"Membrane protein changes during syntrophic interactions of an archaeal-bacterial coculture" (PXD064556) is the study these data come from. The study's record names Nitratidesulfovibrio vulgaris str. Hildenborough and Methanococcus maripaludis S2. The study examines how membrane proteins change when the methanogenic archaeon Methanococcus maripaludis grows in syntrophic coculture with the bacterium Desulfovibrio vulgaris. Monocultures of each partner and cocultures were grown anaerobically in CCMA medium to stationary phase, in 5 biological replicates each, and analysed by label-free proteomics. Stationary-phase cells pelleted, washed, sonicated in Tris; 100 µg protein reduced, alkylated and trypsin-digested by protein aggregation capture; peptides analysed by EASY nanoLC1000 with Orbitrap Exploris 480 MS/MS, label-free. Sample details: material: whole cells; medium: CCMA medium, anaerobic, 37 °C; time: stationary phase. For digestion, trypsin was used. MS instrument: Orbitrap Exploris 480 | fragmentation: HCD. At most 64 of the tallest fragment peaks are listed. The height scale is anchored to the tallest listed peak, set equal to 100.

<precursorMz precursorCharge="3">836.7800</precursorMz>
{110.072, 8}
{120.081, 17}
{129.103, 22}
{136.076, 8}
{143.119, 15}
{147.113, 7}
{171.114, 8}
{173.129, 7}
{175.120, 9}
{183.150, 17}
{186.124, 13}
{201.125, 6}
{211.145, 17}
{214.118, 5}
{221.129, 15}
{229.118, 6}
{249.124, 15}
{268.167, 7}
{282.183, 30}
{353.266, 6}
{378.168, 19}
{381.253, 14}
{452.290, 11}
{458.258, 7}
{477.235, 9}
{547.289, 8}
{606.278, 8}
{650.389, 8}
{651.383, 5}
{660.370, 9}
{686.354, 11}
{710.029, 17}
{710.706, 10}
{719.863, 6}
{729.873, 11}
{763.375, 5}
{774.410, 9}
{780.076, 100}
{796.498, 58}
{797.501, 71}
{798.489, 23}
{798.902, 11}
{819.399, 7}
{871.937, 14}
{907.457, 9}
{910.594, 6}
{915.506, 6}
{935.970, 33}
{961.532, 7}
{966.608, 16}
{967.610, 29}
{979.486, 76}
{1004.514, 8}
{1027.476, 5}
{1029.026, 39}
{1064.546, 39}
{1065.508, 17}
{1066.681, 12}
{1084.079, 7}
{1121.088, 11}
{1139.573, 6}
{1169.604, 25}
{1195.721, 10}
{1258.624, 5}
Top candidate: AVPLAVSGAFHSPLMDEAARELAR (prob. 99%)
Bonds covered: 12 of 23 | Protein match: Malonyl CoA-acyl carrier protein transacylase (fabD, Q72CN4) | Protein positions: 193-216
Ions assigned: immonium H (110.07); immonium F (120.08); a2 (143.12); b2 (171.11); y1 (175.12); b3 (268.17); int(PLA) (282.18); b4 (381.25); b5 (452.29); y8^2 (458.26); y12^2 (686.35); y13^2 (729.87); y22^3 (780.08); y15^2 (871.94); y16^2 (907.46); y8 (915.51); y17^2 (935.97); y18^2 (979.49); y19^2 (1029.03); y20^2 (1064.55); y21^2 (1121.09); y22^2 (1169.60)
Further peaks fit a co-eluting peptide: TFEVEVGIPPASALIK (2+, m/z 835.98): y1 (147.11); b2 (249.12); b3 (378.17); b4 (477.24); b5 (606.28); y8 (796.50); y10 (966.61)